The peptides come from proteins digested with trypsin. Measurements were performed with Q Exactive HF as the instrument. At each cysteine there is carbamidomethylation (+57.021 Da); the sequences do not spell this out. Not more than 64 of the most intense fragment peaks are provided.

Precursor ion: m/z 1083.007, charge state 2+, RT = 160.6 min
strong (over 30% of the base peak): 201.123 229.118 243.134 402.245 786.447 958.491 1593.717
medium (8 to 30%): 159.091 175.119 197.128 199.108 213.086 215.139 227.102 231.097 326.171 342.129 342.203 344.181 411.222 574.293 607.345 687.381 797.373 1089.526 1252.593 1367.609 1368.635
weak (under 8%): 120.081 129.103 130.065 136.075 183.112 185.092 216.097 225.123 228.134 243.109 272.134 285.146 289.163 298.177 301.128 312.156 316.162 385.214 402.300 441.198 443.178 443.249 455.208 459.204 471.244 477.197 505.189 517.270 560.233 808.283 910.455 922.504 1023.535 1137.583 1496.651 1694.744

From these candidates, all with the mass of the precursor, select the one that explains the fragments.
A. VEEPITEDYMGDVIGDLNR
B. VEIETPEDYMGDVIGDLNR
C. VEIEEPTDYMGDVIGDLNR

Answer: B (VEIETPEDYMGDVIGDLNR).

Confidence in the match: near certain
Identified fragments: 229.118 (b2), 402.245 (y3), 1593.717 (y14), 786.447 (y7), 201.123 (a2), 243.134 (int. EI), 958.491 (y9), 342.129 (int. PED), 574.293 (y5), 1252.593 (y11), 175.119 (y1), 1089.526 (y10), 342.203 (b3), 215.139 (int. EI-CO), 213.086 (int. ET-H2O), 687.381 (y6), 344.181 (int. IET), 326.171 (int. IET-H2O), 199.108 (int. TP), 1367.609 (y12), 227.102 (int. PE), 231.097 (int. ET), 797.373 (y14²⁺), 385.214 (y3-NH3), 225.123 (int. EI-H2O), 471.244 (b4), 505.189 (int. PEDY), 443.249 (a4), 289.163 (y2), 136.075 (immonium Y), 517.270 (y4), 1694.744 (y15), 272.134 (y2-NH3), 228.134 (int. LN), 1496.651 (y13), 443.178 (int. TPED)
Probable second peptide in the scan: VEARPEDIINWTDGQALVATGSPFAPVTYK [z=3] - 411.222 (y3), 607.345 (y5), 910.455 (b8), 922.504 (y8), 1137.583 (b10)